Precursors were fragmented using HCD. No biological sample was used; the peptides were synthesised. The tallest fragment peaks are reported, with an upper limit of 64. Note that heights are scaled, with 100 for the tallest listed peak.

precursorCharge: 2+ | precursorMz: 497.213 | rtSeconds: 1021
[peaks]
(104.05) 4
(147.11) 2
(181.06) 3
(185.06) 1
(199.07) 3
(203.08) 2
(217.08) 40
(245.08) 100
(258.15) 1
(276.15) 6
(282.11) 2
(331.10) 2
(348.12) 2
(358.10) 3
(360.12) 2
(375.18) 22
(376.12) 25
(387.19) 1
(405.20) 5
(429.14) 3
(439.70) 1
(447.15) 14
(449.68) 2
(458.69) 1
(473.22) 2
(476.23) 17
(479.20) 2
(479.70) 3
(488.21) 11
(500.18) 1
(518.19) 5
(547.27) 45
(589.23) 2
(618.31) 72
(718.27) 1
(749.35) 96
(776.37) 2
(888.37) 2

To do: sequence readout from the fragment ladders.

Since the precursor at m/z 497.213 has charge 2+, its neutral mass is 992.411 Da.

For the y series, read from the C-terminus and start from water plus a proton (19.018):
y1 147.11: +128.09 = K
y2 276.15: +129.04 = E
y3 405.20: +129.05 = E
y4 476.23: +71.03 = A
y5 547.27: +71.04 = A
y6 618.31: +71.04 = A
y7 749.35: +131.04 = M
Going from the last y ion to the whole peptide (MH+): 244.07 = a gap, perhaps D + E, or M(+15.99) + P

For the b series, read from the N-terminus and start from a proton (1.007):
b2 245.08: +244.07 = a gap, perhaps D + E, or M(+15.99) + P
b3 376.12: +131.04 = M
b4 447.15: +71.03 = A
b5 518.19: +71.04 = A
b6 589.23: +71.04 = A
b7 718.27: +129.04 = E
Subtracting water and the last b ion from MH+: 257.14 = a gap, perhaps E + K, or R + T

From these steps alone: [244.07 Da]MAAAEEK.

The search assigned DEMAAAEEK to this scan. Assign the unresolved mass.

DE accounts for the 244.07 gap (calc. 244.070).
Calculated mass 992.412 Da; observed 992.411 Da.

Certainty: 99%
Peak assignments:
147.11,y1
276.15,y2
405.20,y3
476.23,y4
547.27,y5
618.31,y6
749.35,y7
375.18,y7(2+)
439.70,y8(2+)
245.08,b2
376.12,b3
447.15,b4
518.19,b5
589.23,b6
718.27,b7
258.15,y2-18
387.19,y3-18
358.10,b3-18
429.14,b4-18
500.18,b5-18
217.08,a2
348.12,a3
488.21,parent-18(2+)
203.08,MA internal
104.05,imm M